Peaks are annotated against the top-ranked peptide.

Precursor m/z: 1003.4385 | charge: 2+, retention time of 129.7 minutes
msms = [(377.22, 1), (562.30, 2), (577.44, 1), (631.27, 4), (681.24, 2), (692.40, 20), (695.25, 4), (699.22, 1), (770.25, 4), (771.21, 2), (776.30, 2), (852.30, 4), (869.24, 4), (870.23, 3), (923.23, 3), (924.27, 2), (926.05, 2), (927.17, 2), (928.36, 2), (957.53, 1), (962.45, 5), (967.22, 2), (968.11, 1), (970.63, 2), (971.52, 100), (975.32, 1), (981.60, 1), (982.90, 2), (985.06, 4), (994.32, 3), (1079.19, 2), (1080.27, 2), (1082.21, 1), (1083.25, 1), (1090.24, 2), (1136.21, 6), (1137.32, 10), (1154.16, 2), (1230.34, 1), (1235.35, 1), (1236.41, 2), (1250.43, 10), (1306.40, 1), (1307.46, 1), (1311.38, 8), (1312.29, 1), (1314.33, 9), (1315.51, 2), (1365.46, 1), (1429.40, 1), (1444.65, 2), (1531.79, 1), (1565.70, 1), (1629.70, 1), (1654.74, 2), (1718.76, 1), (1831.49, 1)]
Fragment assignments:
- 692.40: b_4
- 1137.32: y_9-17
- 1314.33: y_10
- 1311.38: b_9
- 1136.21: y_9-18
- 852.30: b_5
- 695.25: y_5
- 994.32: prec-18^2
- 1154.16: y_9
- 1315.51: y_10 isotope
- 1312.29: b_9 isotope
Top candidate: (+229.16)-FSLDC(+57.02)PSC(+57.02)DM(+15.99)MELR
Probability: 0.55
Also possible: (+229.16)-FSLDC(+57.02)PSC(+57.02)DMM(+15.99)ELR [0.45]
Localization is not certain.
Observed mass: 2004.862 Da

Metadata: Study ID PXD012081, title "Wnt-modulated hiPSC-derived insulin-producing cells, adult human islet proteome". Species: Homo sapiens. Conditions of this sample: run type: fraction series; material: hiPSC-derived pancreatic endocrine cells and adult pancreatic islets (mixed in TMT pool); extract: basic pH reversed-phase peptide fraction. The protease here was trypsin. The peptide ions were fragmented by CID; the mass spectrometer was Orbitrap Fusion. Fragment tolerance: 0.5 m/z.